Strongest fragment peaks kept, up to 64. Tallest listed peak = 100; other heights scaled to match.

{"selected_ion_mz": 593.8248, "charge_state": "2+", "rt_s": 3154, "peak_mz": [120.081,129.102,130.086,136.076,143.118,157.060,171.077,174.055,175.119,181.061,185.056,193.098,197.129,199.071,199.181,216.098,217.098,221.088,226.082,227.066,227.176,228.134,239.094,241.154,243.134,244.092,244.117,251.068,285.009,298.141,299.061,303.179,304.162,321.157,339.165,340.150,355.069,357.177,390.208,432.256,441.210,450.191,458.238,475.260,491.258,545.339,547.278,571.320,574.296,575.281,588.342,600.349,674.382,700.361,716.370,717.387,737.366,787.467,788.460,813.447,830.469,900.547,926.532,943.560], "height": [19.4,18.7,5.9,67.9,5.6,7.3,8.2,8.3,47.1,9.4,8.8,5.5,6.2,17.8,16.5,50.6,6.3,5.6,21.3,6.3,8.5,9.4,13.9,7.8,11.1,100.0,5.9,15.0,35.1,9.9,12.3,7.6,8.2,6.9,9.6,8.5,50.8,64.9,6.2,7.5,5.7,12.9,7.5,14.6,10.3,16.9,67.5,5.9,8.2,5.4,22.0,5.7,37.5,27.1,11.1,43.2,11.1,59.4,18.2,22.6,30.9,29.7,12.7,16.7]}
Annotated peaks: [(175.119, "y1"), (199.181, "int. LI-CO"), (216.098, "a2"), (226.082, "b2-H2O"), (227.066, "b2-NH3"), (227.176, "int. LI"), (243.134, "int. EL"), (244.092, "b2"), (304.162, "y2"), (339.165, "b3-H2O"), (340.150, "b3-NH3"), (357.177, "b3"), (458.238, "y3-NH3"), (475.260, "y3"), (571.320, "y4-NH3"), (588.342, "y4"), (700.361, "y5-NH3"), (717.387, "y5"), (813.447, "y6-NH3"), (830.469, "y6"), (926.532, "y7-NH3"), (943.560, "y7")]
Rank 1: NELIEIK(+43.01)ER
Match probability: 90%
Formula: C50H87N15O18 | Precursor mass error: -0.3 ppm | Bonds covered: 7 of 8 | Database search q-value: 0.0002 | Protein match: DNA gyrase subunit A (gyrA, A0A918UL04) | Taxon: Echinicola pacifica | Neutral mass: 1185.635 Da

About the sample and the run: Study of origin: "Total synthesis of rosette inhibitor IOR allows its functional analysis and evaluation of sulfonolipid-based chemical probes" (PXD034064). For digestion, trypsin was used.